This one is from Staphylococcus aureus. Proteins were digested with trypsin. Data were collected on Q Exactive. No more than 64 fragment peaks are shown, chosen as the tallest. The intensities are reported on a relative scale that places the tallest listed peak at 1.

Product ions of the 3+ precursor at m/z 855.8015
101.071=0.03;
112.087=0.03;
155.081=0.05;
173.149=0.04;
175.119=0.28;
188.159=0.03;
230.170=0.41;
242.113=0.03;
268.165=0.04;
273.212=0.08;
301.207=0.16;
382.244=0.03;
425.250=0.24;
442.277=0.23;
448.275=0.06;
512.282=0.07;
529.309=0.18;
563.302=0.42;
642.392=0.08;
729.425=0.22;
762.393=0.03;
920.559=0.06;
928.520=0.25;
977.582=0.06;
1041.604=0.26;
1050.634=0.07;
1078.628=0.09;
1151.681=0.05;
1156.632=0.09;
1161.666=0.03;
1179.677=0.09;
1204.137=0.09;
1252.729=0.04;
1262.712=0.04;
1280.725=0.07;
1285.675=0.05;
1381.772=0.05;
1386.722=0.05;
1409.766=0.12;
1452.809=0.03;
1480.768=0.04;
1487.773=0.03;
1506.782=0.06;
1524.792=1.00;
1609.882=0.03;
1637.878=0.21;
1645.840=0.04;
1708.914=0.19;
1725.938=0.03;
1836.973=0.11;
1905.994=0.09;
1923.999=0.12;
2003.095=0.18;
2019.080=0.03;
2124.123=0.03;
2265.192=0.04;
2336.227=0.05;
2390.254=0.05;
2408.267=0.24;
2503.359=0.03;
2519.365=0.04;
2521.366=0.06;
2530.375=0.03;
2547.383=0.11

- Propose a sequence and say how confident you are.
  [+229.1629]-AFDK[+229.1629]GTTTEDIAQSISPGLR
Assignment confidence: firm
Competing matches: none in contention

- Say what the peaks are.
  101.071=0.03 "imm. Q";
112.087=0.03 "imm. R-17";
155.081=0.05 "int(PG)";
173.149=0.04 "none";
175.119=0.28 "y1";
188.159=0.03 "none";
230.170=0.41 "whole tag";
242.113=0.03 "int(SPG)";
268.165=0.04 "int(PGL)";
273.212=0.08 "a1";
301.207=0.16 "b1";
382.244=0.03 "none";
425.250=0.24 "y4-17";
442.277=0.23 "y4";
448.275=0.06 "b2";
512.282=0.07 "y5-17";
529.309=0.18 "y5";
563.302=0.42 "b3";
642.392=0.08 "y6";
729.425=0.22 "y7";
762.393=0.03 "none";
920.559=0.06 "b4";
928.520=0.25 "y9";
977.582=0.06 "b5";
1041.604=0.26 "y10";
1050.634=0.07 "a6";
1078.628=0.09 "b6";
1151.681=0.05 "a7";
1156.632=0.09 "y11";
1161.666=0.03 "b7-18";
1179.677=0.09 "b7";
1204.137=0.09 "none";
1252.729=0.04 "a8";
1262.712=0.04 "b8-18";
1280.725=0.07 "b8";
1285.675=0.05 "y12";
1381.772=0.05 "a9";
1386.722=0.05 "y13";
1409.766=0.12 "b9";
1452.809=0.03 "none";
1480.768=0.04 "none";
1487.773=0.03 "y14";
1506.782=0.06 "b10-18";
1524.792=1.00 "b10";
1609.882=0.03 "a11";
1637.878=0.21 "b11";
1645.840=0.04 "y16";
1708.914=0.19 "b12";
1725.938=0.03 "none";
1836.973=0.11 "b13";
1905.994=0.09 "b14-18";
1923.999=0.12 "b14";
2003.095=0.18 "y17";
2019.080=0.03 "b15-18";
2124.123=0.03 "b16";
2265.192=0.04 "y19";
2336.227=0.05 "none";
2390.254=0.05 "none";
2408.267=0.24 "none";
2503.359=0.03 "none";
2519.365=0.04 "none";
2521.366=0.06 "none";
2530.375=0.03 "none";
2547.383=0.11 "none"